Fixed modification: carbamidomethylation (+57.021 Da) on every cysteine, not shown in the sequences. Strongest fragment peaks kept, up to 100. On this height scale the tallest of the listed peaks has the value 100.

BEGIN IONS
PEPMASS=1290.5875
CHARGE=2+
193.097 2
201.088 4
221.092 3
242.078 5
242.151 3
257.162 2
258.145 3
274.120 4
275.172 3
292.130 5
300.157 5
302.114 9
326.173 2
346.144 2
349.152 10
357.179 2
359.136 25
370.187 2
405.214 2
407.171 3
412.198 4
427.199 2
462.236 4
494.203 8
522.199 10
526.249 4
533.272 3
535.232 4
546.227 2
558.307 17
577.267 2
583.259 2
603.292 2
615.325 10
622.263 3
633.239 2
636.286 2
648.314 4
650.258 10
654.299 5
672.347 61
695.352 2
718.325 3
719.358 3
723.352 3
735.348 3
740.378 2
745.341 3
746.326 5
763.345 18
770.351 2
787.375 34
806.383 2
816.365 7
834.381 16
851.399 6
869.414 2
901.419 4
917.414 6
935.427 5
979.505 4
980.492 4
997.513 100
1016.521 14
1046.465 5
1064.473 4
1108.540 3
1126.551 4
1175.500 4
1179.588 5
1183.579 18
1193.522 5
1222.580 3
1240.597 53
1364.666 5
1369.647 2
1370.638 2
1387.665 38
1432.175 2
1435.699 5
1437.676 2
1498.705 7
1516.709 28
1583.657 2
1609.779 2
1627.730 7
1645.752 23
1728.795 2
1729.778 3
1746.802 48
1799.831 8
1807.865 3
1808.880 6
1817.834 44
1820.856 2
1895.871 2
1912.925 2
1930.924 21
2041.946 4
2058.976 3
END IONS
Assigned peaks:
275.172 → y2 +QK
558.307 → y4 +PW
615.325 → y5 +G
672.347 → y6 +G
787.375 → y7 +D
997.513 → y9 +PI
1126.551 → y10 +E
1183.579 → y11 +G
1240.597 → y12 +G
1387.665 → y13 +F
1516.709 → y14 +E
1645.752 → y15 +E
1746.802 → y16 +T
1817.834 → y17 +A
1930.924 → y18 +L
2058.976 → y19 +Q
302.114 → b2 +DW
359.136 → b3 +G
522.199 → b4 +Y
650.258 → b5 +Q
763.345 → b6 +L
834.381 → b7 +A
935.427 → b8 +T
1064.473 → b9 +E
1193.522 → b10 +E
1583.657 → b14
257.162 → y2-H2O
258.145 → y2-NH3
770.351 → y7-NH3
979.505 → y9-H2O
980.492 → y9-NH3
1108.540 → y10-H2O
1222.580 → y12-H2O
1369.647 → y13-H2O
1370.638 → y13-NH3
1498.705 → y14-H2O
1627.730 → y15-H2O
1728.795 → y16-H2O
1729.778 → y16-NH3
1799.831 → y17-H2O
1912.925 → y18-H2O
2041.946 → y19-NH3
816.365 → b7-H2O
917.414 → b8-H2O
1046.465 → b9-H2O
1175.500 → b10-H2O
274.120 → a2
494.203 → a4
622.263 → a5
735.348 → a6
806.383 → a7
193.097 → int(GY-CO)
221.092 → int(GY)
242.151 → int(QL)
292.130 → int(YQ)
326.173 → int(PID)
349.152 → int(GYQ)
405.214 → int(YQL)
407.171 → int(WGY)
412.198 → int(PWQ)
462.236 → int(GYQL)
535.232 → int(WGYQ)
Ranking:
- DWGYQLATEEFGGEPIDGGPWQK: secure
Modified residues: none | Chemical formula: C118H162N28O38 | Theoretical neutral mass: 2579.1605 Da | Error: -0.0 ppm | Matched intensity: 86% | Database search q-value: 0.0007 | Protein match: Isocitrate dehydrogenase [NADP] (icd, A0A7H8UIH3) | Protein's organism: Enterobacter cloacae

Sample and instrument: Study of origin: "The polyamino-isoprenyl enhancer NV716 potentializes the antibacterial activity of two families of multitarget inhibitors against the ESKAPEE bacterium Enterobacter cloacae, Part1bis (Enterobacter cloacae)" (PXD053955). Biological source: Enterobacter cloacae. The protease used was trypsin. These spectra were measured on Q Exactive Plus. Where isotope peaks gave a fragment's charge, it was converted to its singly charged m/z.